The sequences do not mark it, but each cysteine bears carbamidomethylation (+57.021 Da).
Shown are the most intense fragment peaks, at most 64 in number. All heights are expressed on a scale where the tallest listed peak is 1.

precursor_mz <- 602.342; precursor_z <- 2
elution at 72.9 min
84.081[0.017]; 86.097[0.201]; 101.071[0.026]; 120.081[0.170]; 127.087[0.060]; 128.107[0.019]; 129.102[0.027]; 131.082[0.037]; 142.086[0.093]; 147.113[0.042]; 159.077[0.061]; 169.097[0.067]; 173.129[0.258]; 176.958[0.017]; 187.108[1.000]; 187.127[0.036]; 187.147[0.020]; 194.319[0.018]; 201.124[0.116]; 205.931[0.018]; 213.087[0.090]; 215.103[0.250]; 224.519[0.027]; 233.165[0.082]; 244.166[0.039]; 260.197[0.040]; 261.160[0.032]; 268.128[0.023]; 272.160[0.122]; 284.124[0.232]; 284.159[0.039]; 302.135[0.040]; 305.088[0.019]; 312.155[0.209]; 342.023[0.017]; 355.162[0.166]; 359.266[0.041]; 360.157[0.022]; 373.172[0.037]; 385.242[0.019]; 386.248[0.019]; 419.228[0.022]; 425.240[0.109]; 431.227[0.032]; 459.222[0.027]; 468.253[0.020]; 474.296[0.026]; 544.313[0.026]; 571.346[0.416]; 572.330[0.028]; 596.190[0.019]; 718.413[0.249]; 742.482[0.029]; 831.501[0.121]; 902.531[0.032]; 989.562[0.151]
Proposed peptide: DVSALFPDVLK
Reliability: highly likely
PTMs: none
Formula: C56H90N12O17
Theoretical neutral mass: 1202.6547 Da
Share of listed intensity explained: 79%
Neutral mass: 1202.669 Da
Stretches of unproven order: D1-V2
Marked peaks: 84.08 = imm(K-NH3); 86.10 = imm(L/I); 120.08 = imm(F); 129.10 = y1-H2O; 131.08 = internal-SA-CO; 147.11 = y1; 159.08 = internal-SA; 187.11 = a2; 213.09 = internal-PD; 215.10 = b2; 233.17 = internal-LF-CO; 260.20 = y2; 261.16 = internal-LF; 272.16 = internal-SAL; 284.12 = b3-H2O; 302.14 = b3; 312.16 = internal-PDV; 355.16 = b4-H2O; 359.27 = y3; 360.16 = internal-FPD; 373.17 = b4; 419.23 = internal-SALF; 425.24 = internal-PDVL; 459.22 = internal-FPDV; 474.30 = y4; 571.35 = y5; 718.41 = y6; 831.50 = y7; 902.53 = y8; 989.56 = y9

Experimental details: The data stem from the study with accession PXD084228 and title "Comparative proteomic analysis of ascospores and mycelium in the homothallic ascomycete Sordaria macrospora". The material is from Sordaria macrospora. Conditions of this sample: genotype: wild type; medium: SWG medium. Digestion was done with trypsin. MS instrument: Q Exactive HF | fragmentation: HCD.